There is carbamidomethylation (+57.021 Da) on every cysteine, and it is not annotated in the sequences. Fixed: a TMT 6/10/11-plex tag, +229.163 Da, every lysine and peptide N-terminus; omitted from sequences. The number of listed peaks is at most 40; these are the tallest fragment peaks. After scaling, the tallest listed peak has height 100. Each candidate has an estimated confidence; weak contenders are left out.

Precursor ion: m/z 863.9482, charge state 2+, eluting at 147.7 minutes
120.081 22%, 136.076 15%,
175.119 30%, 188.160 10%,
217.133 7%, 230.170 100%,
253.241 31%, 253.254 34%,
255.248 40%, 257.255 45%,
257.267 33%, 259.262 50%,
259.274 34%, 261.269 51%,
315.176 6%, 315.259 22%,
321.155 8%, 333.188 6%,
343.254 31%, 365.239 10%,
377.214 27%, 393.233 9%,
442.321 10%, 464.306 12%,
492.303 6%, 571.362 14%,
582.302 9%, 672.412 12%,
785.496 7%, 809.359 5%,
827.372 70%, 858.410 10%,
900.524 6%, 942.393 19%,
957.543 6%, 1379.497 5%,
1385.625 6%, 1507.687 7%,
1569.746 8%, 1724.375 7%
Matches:
* LVETLN[+0.9840]GMFDTTR - 99%
Elemental formula: C72[13C]4H124N17[15N]O25S | Calculated monoisotopic mass: 1725.8810 Da | Precursor error: +0.5 ppm | Bonds covered: 9 of 12 | Protein match: MYND-type domain-containing protein (MGAL_10B081931, A0A8B6DBS9) | Protein positions: 172-184
Fragment annotation:
175.119,y1
377.214,y3
827.372,y7
942.393,y8
343.254,b1
442.321,b2
571.362,b3
672.412,b4
785.496,b5
900.524,b6
957.543,b7
809.359,y7-H2O
315.259,a1
120.081,imm. F
230.170,tag ion

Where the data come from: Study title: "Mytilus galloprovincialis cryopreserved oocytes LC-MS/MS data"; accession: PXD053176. The material is from Mytilus galloprovincialis. Conditions of this sample: material: oocytes; multiplexed conditions: seawater control, DMSO 1.5 M, ethylene glycol 1.5 M, each cryoprotectant with flash freezing or monitored slow freezing; fraction: 4. The proteins had been digested by trypsin. Measured on LTQ Orbitrap Elite.